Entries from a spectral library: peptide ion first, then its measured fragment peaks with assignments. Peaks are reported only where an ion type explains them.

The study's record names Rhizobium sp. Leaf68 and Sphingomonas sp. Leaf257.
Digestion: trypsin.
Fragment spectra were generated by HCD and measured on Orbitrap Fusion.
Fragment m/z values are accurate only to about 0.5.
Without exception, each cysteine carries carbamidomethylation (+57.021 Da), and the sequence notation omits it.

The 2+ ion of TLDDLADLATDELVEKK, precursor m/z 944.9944
147.05 31 y1
187.18 100 a2
215.14 33 b2
275.21 28 y2
427.22 41 b4-18
445.23 66 b4
503.33 27 y4
530.30 27 a5
611.27 24 b6-18
745.40 42 y6
780.55 27 y14^2
961.56 51 y8
1032.56 56 y9
1033.60 36 y9+i
How sure: almost certain

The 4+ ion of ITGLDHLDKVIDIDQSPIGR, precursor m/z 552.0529
175.13 7 y1
187.15 25 a2
215.09 16 b2
221.74 33 y4^2
232.12 15 y2
345.21 15 y3
442.32 100 y4
443.32 18 y4+i
529.25 46 y5
530.33 14 y5+i
546.93 7 b10^2
639.40 9 y6-18 or y17-18^3
640.33 17 y6-17
657.41 17 y6
660.99 15 b12^2
664.66 8 y18^3
698.14 7 y19^3
772.44 14 y7
773.53 8 y7+i
How sure: almost certain